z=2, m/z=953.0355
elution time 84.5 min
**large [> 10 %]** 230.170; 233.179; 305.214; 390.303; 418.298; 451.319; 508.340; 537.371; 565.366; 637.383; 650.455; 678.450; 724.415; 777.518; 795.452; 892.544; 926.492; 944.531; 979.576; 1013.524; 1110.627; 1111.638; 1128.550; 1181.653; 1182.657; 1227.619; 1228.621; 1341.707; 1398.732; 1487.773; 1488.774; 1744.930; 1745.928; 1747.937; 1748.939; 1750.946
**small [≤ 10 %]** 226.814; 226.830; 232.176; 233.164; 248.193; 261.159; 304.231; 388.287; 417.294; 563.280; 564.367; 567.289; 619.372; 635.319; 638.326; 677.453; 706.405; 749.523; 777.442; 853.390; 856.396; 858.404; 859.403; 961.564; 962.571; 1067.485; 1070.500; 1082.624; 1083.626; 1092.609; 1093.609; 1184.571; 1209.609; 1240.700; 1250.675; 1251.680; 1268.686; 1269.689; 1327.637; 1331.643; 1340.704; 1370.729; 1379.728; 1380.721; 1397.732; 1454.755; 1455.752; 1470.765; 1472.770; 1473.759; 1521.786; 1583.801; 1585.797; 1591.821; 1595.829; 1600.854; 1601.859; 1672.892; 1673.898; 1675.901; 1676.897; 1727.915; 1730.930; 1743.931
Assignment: (tmtpro)-LFIVDSMASEGK(tmtpro)
Confidence: 0.99
Precursor error: -0.5 ppm; Cleavages seen: 11 of 11; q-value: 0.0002; Protein's organism: Bdellovibrio bacteriovorus; Neutral mass: 1904.056 Da; Stretches of unproven order: none
Labelled peaks:
* 233.164 = int(FI-CO)
* 261.159 = int(FI)
* 305.214 = cleaved tag
* 390.303 = a1
* 418.298 = b1
* 451.319 = y1
* 508.340 = y2
* 537.371 = a2
* 565.366 = b2
* 619.372 = y3-H2O
* 637.383 = y3
* 650.455 = a3
* 678.450 = b3
* 706.405 = y4-H2O
* 724.415 = y4
* 749.523 = a4
* 777.442 = y5-H2O
* 777.518 = b4
* 795.452 = y5
* 892.544 = b5
* 926.492 = y6
* 961.564 = b6-H2O
* 962.571 = b6-H2O+i
* 979.576 = b6
* 1013.524 = y7
* 1092.609 = b7-H2O
* 1128.550 = y8
* 1181.653 = b8
* 1182.657 = b8+i
* 1209.609 = y9-H2O
* 1227.619 = y9
* 1228.621 = y9+i
* 1250.675 = b9-H2O
* 1251.680 = b9-H2O+i
* 1268.686 = b9
* 1269.689 = b9+i
* 1340.704 = y10
* 1341.707 = y10+i
* 1379.728 = b10-H2O
* 1397.732 = b10
* 1454.755 = b11
* 1487.773 = y11

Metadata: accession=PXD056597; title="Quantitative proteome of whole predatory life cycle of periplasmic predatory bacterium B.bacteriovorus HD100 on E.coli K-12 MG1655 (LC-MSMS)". The biological material was derived from Bdellovibrio bacteriovorus HD100. Conditions of this sample: strain: HD100 and K-12 MG1655; material: cell pellet; genotype: wild type; medium: Ca/HEPES buffer. Digestion protease: trypsin. Measurements were performed with Orbitrap Fusion Lumos as the instrument.